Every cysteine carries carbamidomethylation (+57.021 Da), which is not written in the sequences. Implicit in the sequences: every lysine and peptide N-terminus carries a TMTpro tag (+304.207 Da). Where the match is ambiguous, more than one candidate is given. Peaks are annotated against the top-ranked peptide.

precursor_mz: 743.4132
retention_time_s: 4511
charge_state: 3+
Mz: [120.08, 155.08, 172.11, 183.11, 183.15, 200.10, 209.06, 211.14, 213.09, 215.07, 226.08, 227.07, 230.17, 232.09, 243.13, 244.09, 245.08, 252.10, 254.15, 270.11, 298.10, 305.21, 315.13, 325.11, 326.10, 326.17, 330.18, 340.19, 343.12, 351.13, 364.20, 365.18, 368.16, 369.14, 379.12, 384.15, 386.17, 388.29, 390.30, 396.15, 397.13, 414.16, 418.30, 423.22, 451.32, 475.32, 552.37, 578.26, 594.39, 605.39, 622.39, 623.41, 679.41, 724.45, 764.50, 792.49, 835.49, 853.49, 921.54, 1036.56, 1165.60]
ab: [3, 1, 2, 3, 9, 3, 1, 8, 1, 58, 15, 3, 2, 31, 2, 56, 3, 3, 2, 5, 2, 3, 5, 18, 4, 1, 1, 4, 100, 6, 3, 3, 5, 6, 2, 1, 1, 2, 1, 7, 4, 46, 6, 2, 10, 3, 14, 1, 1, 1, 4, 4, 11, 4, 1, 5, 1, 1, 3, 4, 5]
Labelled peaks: 451.32 y1 +K, 552.37 y2 +T, 623.41 y3 +A, 724.45 y4 +T, 853.49 y5 +E, 418.30 b1 +L, 475.32 b2 +G, 622.39 b3 +F, 679.41 b4 +G, 792.49 b5 +L, 921.54 b6 +E, 1036.56 b7 +D, 1165.60 b8 +E, 605.39 y3-18, 835.49 y5-18, 390.30 a1, 594.39 a3, 764.50 a5, 120.08 imm. F, 305.21 cleaved tag
Hits:
  LGFGLEDEPLETATK (almost certain)
Mods: only the fixed ones
Theoretical neutral mass: 2227.2233 Da
Precursor mass error: -2.5 ppm
Intensity explained: 17%
Bonds covered: 13 of 14
Source protein: Erlin-2 (Erlin2, B5DEH2)
Position in protein: 323-337
Taxon: Rattus norvegicus

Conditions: The sample was prepared from Rattus norvegicus. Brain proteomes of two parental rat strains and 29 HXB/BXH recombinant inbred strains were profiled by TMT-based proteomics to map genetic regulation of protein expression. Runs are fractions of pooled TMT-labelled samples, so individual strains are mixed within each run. Recorded for this sample: material: whole brain. Digestion protease: trypsin. Recorded with HCD fragmentation (instrument: Orbitrap Fusion).